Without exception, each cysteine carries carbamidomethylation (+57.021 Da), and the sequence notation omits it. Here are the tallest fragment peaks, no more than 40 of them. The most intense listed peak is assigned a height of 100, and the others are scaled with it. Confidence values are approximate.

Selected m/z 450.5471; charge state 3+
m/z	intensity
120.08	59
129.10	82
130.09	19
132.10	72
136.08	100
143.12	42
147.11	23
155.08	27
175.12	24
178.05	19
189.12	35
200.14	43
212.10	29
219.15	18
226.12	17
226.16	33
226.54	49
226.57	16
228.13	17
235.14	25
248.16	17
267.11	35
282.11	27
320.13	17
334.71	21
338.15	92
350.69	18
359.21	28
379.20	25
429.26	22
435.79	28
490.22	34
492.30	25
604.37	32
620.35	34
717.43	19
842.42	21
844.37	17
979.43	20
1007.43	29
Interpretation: VYYHHSGYPGGL (80%); something unlisted (20%)
Neutral mass: 1348.619 Da
Peak identities: 132.10 (y1) | 136.08 (imm(Y)) | 189.12 (y2) | 212.10 (int. PGG) | 228.13 (y3-H2O) | 235.14 (a2) | 844.37 (b7) | 1007.43 (b8)

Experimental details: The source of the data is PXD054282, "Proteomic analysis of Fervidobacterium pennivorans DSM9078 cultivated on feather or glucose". Species: Fervidobacterium pennivorans DSM 9078. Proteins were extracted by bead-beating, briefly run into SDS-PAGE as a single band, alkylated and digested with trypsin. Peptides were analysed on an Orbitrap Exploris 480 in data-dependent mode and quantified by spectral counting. Sample details: strain: DSM 9078; genome: CP003260. Digested with trypsin. Acquisition was done on Orbitrap Exploris 480.